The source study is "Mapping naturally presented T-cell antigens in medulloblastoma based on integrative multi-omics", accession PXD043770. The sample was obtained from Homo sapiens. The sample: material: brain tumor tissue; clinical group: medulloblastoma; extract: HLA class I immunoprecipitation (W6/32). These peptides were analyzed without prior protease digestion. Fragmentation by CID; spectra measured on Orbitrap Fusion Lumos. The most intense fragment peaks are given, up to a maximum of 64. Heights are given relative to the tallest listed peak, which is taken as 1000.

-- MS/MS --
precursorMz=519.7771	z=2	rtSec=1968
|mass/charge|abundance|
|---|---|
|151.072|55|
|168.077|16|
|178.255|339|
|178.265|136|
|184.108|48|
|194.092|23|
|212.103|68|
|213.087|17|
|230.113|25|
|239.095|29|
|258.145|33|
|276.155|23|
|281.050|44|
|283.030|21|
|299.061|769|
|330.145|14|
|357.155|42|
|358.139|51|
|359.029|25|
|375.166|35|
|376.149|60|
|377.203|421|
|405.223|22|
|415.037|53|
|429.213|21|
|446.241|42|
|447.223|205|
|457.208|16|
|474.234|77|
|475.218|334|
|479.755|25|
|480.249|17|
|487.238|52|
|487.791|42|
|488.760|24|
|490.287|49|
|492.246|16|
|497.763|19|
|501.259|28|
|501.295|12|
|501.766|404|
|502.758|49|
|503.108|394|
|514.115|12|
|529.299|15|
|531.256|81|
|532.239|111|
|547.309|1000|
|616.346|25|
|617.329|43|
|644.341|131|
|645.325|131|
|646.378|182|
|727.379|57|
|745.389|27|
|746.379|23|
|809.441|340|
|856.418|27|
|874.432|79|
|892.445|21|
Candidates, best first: {"QTYVGITEK": "almost certain"}
Calculated mass: 1037.5393 Da | Cleavages seen: 7 of 8 | Source protein: U5 small nuclear ribonucleoprotein 200 kDa helicase (SNRNP200, O75643) | Location: 687-695 | Neutral mass: 1037.540 Da
Peak labels: 212.103 -> b2-H2O, 213.087 -> b2-NH3, 230.113 -> b2, 258.145 -> y2-H2O, 276.155 -> y2, 375.166 -> b3-H2O, 376.149 -> b3-NH3, 377.203 -> y3, 405.223 -> y7++, 474.234 -> b4-H2O, 475.218 -> b4-NH3, 490.287 -> y4, 492.246 -> b4, 529.299 -> y5-H2O, 531.256 -> b5-H2O, 532.239 -> b5-NH3, 547.309 -> y5, 644.341 -> b6-H2O, 645.325 -> b6-NH3, 646.378 -> y6, 745.389 -> b7-H2O, 746.379 -> b7-NH3, 809.441 -> y7, 874.432 -> b8-H2O, 892.445 -> b8